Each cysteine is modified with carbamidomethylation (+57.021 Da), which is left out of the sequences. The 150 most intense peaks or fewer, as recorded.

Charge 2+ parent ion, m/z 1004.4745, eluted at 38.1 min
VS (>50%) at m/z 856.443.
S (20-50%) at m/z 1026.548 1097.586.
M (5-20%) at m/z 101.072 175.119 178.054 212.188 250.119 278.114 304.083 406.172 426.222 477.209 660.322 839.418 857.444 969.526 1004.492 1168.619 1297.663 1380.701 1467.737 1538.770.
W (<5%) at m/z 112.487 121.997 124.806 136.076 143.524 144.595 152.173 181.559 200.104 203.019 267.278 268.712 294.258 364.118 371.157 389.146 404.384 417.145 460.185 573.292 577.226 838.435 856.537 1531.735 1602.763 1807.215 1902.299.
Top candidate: NYQASM[+15.9949]EAAGIPVSFGGHR (prob. 0.99)
Elemental formula: C86H130N26O28S; Cleavages seen: 13 of 18; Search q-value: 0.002; Measured neutral mass: 2006.934 Da; Order not fixed by the main ion series: N1-Y2, S5-M6, P12-V13, G16-H18
Fragment annotation:
101.072 → imm. Q
136.076 → imm. Y
175.119 → y1
200.104 → internal QA
250.119 → a2
278.114 → b2
364.118 → internal SM[+15.9949]E
389.146 → b3-NH3
406.172 → b3
426.222 → y4
460.185 → b4-NH3
477.209 → b4
573.292 → y5
660.322 → y6
838.435 → y8-H2O
839.418 → y8-NH3
856.443 → y8
857.444 → y8 iso1
969.526 → y9
1026.548 → y10
1097.586 → y11
1168.619 → y12
1297.663 → y13
1380.701 → y14-CH4SO
1467.737 → y15-CH4SO
1531.735 → y15
1538.770 → y16-CH4SO
1602.763 → y16

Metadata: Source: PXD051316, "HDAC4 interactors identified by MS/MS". Origin (species): Homo sapiens. Recorded for this sample: strain: SK-LMS-1; material: cell lysate; genotype: HDAC4-GFP expression; treatment: HDAC4-GFP pull-down (GFP-Trap beads); extract: immunoprecipitate, in-gel trypsin digest; method: nano LC-MS/MS, Top20 data-dependent acquisition. For digestion, trypsin was used. Fragmentation type: HCD.